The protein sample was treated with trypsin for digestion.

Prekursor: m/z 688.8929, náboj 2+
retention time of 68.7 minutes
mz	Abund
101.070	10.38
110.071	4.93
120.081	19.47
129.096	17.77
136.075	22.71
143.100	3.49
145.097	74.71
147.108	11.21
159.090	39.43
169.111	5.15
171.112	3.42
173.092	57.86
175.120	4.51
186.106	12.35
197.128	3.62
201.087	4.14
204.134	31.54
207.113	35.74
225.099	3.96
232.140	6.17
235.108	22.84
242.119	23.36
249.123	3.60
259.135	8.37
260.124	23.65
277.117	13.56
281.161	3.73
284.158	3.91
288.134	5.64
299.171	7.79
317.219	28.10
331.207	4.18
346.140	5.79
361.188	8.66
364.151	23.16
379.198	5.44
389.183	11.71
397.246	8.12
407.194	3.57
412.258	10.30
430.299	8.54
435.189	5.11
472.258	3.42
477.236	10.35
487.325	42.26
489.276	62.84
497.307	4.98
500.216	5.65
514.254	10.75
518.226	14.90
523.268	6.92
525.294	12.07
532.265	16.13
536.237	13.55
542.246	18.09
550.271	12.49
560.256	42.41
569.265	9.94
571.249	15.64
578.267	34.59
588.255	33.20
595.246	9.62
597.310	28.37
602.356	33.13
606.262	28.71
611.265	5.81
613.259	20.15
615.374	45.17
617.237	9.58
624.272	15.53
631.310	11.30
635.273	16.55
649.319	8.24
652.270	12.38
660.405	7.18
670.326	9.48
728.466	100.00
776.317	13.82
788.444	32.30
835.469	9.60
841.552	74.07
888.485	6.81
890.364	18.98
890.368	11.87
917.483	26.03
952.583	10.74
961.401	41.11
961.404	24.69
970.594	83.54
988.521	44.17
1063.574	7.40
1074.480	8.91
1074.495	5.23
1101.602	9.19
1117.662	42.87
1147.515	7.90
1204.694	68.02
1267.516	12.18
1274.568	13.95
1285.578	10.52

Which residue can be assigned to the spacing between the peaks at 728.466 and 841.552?
Peak-to-peak difference 113.086; matches leucine or isoleucine (L/I), residue mass 113.084.

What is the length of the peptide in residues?
A total of 13 residues.

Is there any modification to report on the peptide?
Modifications to report: none.

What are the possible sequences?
{"TASFEIIQGLLGK": "confident"}

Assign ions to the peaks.
728.466 -> y(7) | 970.594 -> y(9) | 145.097 -> a(2) | 841.552 -> y(8) | 1204.694 -> y(11) | 173.092 -> b(2) | 1117.662 -> y(10) | 487.325 -> y(5) | 207.113 -> internal SF-CO | 204.134 -> y(2) | 317.219 -> y(3) | 260.124 -> b(3) | 364.151 -> internal SFE | 235.108 -> internal SF | 120.081 -> immonium F | 518.226 -> b(5)-H2O | 277.117 -> internal FE | 536.237 -> b(5) | 389.183 -> b(4)-H2O | 631.310 -> b(6)-H2O | 952.583 -> y(9)-H2O | 101.070 -> immonium Q | 477.236 -> internal SFEI | 412.258 -> internal IIQG | 430.299 -> y(4) | 649.319 -> b(6) | 299.171 -> internal IQG | 346.140 -> internal SFE-H2O | 379.198 -> a(4) | 435.189 -> internal ASFE | 249.123 -> internal FE-CO | 407.194 -> b(4) | 171.112 -> internal GL

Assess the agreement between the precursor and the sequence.
The mass error is +0.1 ppm, as the calculated m/z is 688.8928.

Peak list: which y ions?
y2, y3, y4, y5, y7, y8, y9, y10 and y11.